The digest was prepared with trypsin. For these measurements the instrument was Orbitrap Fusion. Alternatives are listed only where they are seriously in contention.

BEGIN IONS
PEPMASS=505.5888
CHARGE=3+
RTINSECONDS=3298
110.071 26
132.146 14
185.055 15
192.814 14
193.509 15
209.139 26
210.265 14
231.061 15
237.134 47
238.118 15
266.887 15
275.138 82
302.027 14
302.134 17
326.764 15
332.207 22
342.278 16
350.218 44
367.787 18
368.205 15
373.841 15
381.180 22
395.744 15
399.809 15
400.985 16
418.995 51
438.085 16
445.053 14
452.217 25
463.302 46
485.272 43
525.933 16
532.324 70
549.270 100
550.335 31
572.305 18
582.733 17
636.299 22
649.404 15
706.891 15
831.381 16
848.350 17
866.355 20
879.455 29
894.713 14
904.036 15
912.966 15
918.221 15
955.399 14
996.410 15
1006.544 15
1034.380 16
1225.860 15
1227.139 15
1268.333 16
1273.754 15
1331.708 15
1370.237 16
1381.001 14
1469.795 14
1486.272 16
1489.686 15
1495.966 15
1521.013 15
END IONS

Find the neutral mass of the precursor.
It is 1513.745 Da, since (m/z − 1.00728) × 3 gives that value.

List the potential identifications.
#1 HVLISVDDSPASM[+15.9949]K - almost certain

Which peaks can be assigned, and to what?
m/z 549.270: y5
m/z 275.138: y5^2
m/z 532.324: b5-18
m/z 237.134: b2
m/z 463.302: b4
m/z 350.218: b3
m/z 485.272: y5-64
m/z 550.335: b5
m/z 879.455: b8
m/z 209.139: a2
m/z 110.071: immonium H
m/z 452.217: y4
m/z 332.207: b3-18
m/z 381.180: y3
m/z 636.299: y6
m/z 866.355: y8
m/z 572.305: y6-64
m/z 848.350: y8-18
m/z 302.134: int(SVD)
m/z 231.061: int(DD)
m/z 649.404: b6

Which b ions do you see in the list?
b2, b3, b4, b5, b6 and b8.